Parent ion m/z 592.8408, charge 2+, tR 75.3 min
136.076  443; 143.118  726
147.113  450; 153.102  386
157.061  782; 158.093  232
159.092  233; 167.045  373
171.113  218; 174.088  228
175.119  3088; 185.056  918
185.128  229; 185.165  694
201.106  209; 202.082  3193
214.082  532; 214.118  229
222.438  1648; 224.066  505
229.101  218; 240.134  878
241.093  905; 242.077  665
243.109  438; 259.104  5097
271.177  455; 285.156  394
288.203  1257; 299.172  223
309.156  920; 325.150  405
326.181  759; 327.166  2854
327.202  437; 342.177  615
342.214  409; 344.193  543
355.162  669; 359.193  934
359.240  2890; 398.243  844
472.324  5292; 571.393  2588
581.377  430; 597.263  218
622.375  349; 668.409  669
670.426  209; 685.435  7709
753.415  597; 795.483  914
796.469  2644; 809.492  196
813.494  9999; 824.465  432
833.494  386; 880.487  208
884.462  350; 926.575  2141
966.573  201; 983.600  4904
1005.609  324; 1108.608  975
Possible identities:
1. SNGLQNVLALR (prob. 99%)
Cleavages seen: 9 of 10; Organism: Cajanus cajan; Measured neutral mass: 1183.667 Da
Peaks accounted for: 813.494 y7+ | 685.435 y6+ | 472.324 y4+ | 259.104 b3+ | 983.600 y9+ | 202.082 b2+ | 175.119 y1+ | 359.240 y3+ | 796.469 y7-NH3+ | 571.393 y5+ | 926.575 y8+ | 288.203 y2+ | 185.056 b2-NH3+ | 241.093 b3-H2O+ | 143.118 int. GL-CO | 668.409 y6-NH3+ | 355.162 b4-NH3+ | 242.077 b3-NH3+ | 342.177 int. QNV | 271.177 y2-NH3+ | 243.109 int. QN | 327.202 int. NVL | 342.214 y3-NH3+ | 285.156 int. NGL | 158.093 y1-NH3+ | 185.128 int. LA | 214.118 int. NV | 174.088 a2+ | 299.172 int. GLQ | 171.113 int. GL | 597.263 b6-NH3+ | 966.573 y9-NH3+

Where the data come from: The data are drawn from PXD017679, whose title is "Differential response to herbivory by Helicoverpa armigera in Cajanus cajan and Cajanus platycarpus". Species sampled: Cajanus cajan. Peptides were produced with trypsin as the protease. Analysis was carried out on Q Exactive HF.